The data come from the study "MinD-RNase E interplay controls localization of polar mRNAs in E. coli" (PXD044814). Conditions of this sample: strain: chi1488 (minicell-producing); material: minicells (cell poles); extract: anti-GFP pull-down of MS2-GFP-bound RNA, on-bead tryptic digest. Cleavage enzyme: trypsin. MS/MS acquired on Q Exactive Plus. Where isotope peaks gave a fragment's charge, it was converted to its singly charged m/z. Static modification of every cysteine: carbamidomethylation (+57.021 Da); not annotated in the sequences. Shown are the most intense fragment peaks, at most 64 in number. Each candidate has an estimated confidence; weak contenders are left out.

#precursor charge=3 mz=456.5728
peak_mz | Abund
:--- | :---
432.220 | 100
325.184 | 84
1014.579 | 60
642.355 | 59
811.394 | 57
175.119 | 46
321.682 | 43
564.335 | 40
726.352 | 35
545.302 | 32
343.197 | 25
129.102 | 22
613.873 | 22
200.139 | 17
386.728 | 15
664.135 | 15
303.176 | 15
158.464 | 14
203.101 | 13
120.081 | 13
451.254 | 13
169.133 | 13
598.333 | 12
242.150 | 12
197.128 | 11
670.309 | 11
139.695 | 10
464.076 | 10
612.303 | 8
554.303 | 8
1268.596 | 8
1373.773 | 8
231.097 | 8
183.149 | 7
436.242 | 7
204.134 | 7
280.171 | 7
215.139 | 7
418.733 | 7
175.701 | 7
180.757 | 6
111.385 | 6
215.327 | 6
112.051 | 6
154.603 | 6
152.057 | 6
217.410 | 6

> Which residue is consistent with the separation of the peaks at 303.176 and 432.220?
With a residue mass of 129.043, glutamate (E) matches the gap of 129.044.

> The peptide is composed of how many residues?
It has 12 residues.

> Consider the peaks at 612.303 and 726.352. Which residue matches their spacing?
That is a gap of 114.049, so it matches asparagine (N) (residue mass 114.043).

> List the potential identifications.
GDSRPVNPLEQR
Confidence: near certain

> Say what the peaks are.
- 175.12: y1
- 303.18: y2
- 432.22: y3
- 545.30: y4
- 642.36: y5
- 321.68: y5 2+
- 598.33: y10 2+
- 612.30: b6
- 726.35: b7
- 325.18: int(NPL)

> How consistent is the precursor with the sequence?
The calculated m/z comes out at 456.5724, for an error of +0.9 ppm.

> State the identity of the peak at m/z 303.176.
The ion y2 gives the peak at m/z 303.176; it corresponds to the last 2 residues (QR), charge 1+.

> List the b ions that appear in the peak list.
b6 and b7.

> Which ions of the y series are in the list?
y1, y2, y3, y4, y5 and y10.